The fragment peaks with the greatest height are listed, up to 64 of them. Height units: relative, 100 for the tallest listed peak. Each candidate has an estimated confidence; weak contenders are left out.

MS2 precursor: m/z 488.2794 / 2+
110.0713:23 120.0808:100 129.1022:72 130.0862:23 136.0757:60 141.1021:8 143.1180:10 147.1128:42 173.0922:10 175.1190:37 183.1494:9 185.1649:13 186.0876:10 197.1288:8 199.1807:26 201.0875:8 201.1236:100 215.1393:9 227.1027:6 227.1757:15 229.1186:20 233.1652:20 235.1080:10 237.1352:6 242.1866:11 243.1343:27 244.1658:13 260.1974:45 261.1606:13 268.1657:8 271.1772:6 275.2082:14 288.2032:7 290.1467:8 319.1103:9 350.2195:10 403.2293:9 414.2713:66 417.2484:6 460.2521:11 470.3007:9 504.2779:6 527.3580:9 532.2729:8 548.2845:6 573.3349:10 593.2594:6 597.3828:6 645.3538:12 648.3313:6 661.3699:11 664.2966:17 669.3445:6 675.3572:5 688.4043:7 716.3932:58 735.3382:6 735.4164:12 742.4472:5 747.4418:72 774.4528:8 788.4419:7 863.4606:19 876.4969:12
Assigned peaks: 147.1128 is y1; 260.1974 is y2; 414.2713 is y4; 527.3580 is y5; 747.4418 is y7; 229.1186 is b2; 129.1022 is y1-H2O; 130.0862 is y1-NH3; 242.1866 is y2-H2O; 201.1236 is a2; 268.1657 is LPG internal; 136.0757 is Imm-Y
Best match: DIGYLPGLK
Estimated confidence: high
Chemical formula: C46H74N10O13; Cleavages seen: 5 of 8; Observed mass: 974.544 Da

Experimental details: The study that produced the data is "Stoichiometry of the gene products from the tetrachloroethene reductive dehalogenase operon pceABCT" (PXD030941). The digestion used trypsin. Instrument used: Orbitrap Exploris 480.